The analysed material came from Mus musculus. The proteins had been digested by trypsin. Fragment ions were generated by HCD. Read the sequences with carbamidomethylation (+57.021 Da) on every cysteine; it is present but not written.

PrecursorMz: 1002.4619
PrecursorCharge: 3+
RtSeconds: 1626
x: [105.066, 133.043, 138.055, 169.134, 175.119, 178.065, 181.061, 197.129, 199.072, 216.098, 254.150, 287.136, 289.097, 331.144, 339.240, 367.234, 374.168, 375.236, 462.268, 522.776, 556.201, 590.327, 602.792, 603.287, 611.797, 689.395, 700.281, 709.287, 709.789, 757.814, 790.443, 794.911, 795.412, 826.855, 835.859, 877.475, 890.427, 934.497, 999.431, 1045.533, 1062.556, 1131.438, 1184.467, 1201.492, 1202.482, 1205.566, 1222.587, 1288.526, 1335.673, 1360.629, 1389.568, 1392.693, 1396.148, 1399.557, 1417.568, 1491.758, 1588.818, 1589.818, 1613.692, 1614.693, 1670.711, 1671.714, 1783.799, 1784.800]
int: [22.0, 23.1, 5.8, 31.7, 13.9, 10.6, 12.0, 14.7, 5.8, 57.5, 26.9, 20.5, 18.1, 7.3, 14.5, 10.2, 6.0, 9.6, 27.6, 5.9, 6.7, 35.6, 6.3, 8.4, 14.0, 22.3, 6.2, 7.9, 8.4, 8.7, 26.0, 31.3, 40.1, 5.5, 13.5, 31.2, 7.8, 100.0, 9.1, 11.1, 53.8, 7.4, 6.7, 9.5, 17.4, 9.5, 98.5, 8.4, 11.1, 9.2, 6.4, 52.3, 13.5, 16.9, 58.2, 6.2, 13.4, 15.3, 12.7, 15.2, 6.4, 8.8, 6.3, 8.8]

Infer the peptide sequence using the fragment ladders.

The precursor's neutral mass is 3004.364 Da, given m/z 1002.4619 and charge 3+.

y series, C-terminal residue first, counted from water plus a proton (19.018):
y1 175.119: +156.101 = R
y3 375.236: +200.117 = perhaps L/I + S, or T + V (order unknown)
y4 462.268: +87.032 = S
y5 590.327: +128.059 = Q
y6 689.395: +99.068 = V
y7 790.443: +101.048 = T
y8 877.475: +87.032 = S
y9 934.497: +57.022 = G
y10 1062.556: +128.059 = Q
y11 1222.587: +160.031 = C(+57.02)
y12 1335.673: +113.086 = L/I
y13 1392.693: +57.020 = G
y14 1491.758: +99.065 = V
y15 1588.818: +97.060 = P
Difference between MH+ and the last y ion: 1416.55 = residues left unassigned

The b series is read from the N-terminus and starts from a proton (1.007):
b2 216.098: +215.091 = perhaps N + T, or Q + S (order unknown)
b3 287.136: +71.038 = A
b4 374.168: +87.032 = S
b ion 999.431: +625.263 = residues left unassigned
b ion 1201.492: +202.061 = perhaps A + M, or D + S (order unknown)
b ion 1288.526: +87.034 = S
b ion 1417.568: +129.042 = E
b ion 1613.692: +196.124 = perhaps P + V (order unknown)
b ion 1670.711: +57.019 = G
b ion 1783.799: +113.088 = L/I

Combined: <gap 215.091>AS<gap 625.263><gap 202.061>SEPVGLCQGSTVQS<gap 200.117>R. These steps give only the mass of each gap. L = Leu or Ile.

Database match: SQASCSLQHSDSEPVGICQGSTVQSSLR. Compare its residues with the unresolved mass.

215.091 Da is SQ, whose residues add up to 215.091.
625.263 Da is C[+57.0215]SLQH, whose residues add up to 625.264.
202.061 Da is SD, whose residues add up to 202.059.
200.117 Da is SL, whose residues add up to 200.116.
The whole peptide comes to 3004.361 Da, against 3004.364 measured.

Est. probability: 99%
Fragment matches: 934.497 -> y9; 1222.587 -> y11; 1417.568 -> b13; 216.098 -> b2; 1062.556 -> y10; 1392.693 -> y13; 795.412 -> y15(2+) iso1; 590.327 -> y5; 169.134 -> int. PV-CO; 794.911 -> y15(2+); 877.475 -> y8; 462.268 -> y4; 254.150 -> int. PVG; 790.443 -> y7; 133.043 -> imm(C(cam)); 689.395 -> y6; 287.136 -> b3; 289.097 -> int. CQ; 1399.557 -> b13-H2O; 1589.818 -> y15 iso1; 1614.693 -> b15 iso1; 197.129 -> int. PV; 611.797 -> y11(2+); 175.119 -> y1; 835.859 -> b16(2+); 1588.818 -> y15; 1613.692 -> b15; 1045.533 -> y10-NH3; 1335.673 -> y12; 367.234 -> int. PVGI; 375.236 -> y3; 1205.566 -> y11-NH3; 1201.492 -> b11; 999.431 -> b9; 1671.714 -> b16 iso1; 1784.800 -> b17 iso1; 757.814 -> b14(2+); 603.287 -> y11-NH3(2+); 1288.526 -> b12; 709.789 -> b13(2+) iso1; 709.287 -> b13(2+); 331.144 -> int. GIC; 1184.467 -> b11-NH3; 1670.711 -> b16; 1389.568 -> a13; 1783.799 -> b17; 602.792 -> y11-H2O(2+); 700.281 -> b13-H2O(2+); 1491.758 -> y14; 374.168 -> b4; 522.776 -> y10-H2O(2+); 199.072 -> b2-NH3; 826.855 -> b16-H2O(2+)